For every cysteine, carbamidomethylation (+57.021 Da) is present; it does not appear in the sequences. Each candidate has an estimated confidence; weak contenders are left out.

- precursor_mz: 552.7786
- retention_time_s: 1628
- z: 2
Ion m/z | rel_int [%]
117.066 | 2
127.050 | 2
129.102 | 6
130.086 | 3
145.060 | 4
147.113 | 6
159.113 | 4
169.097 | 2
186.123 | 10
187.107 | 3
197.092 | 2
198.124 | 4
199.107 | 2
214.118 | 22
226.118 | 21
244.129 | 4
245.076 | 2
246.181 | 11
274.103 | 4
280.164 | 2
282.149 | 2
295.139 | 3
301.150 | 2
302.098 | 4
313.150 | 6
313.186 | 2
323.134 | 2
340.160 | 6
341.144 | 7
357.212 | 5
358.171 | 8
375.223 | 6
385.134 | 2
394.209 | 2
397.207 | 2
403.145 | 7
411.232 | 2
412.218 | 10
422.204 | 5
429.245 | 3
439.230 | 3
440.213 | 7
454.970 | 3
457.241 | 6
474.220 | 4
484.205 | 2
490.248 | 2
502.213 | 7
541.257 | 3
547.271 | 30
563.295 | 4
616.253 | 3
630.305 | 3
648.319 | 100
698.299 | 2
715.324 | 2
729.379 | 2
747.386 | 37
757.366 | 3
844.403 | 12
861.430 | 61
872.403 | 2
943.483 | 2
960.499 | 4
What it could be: {"GSVNVTGDEVK": "very strong, 99%"}
Elemental formula: C45H77N13O19; Theoretical neutral mass: 1103.5459 Da; Share of listed intensity explained: 84%; Source protein: Fructose-1,6-bisphosphatase isozyme 2 (FBP2, O00757); Position in protein: 62-72; Species: Homo sapiens; Stretches of unproven order: G1-S2
Annotation: 147.113 y1, 246.181 y2, 375.223 y3, 490.248 y4, 547.271 y5, 648.319 y6, 747.386 y7, 861.430 y8, 960.499 y9, 145.060 b2, 244.129 b3, 358.171 b4, 457.241 b5, 129.102 y1-H2O, 130.086 y1-NH3, 357.212 y3-H2O, 630.305 y6-H2O, 729.379 y7-H2O, 844.403 y8-NH3, 127.050 b2-H2O, 226.118 b3-H2O, 340.160 b4-H2O, 341.144 b4-NH3, 439.230 b5-H2O, 440.213 b5-NH3, 541.257 b6-NH3, 117.066 a2, 429.245 a5, 159.113 internal SV-CO, 169.097 internal SV-H2O, 186.123 internal VN-CO, 187.107 internal SV, 214.118 internal VN, 245.076 internal DE, 274.103 internal TGD, 301.150 internal SVN, 302.098 internal GDE, 313.186 internal VNV, 403.145 internal TGDE

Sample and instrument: Sample organism: Homo sapiens. Dissociation method: HCD.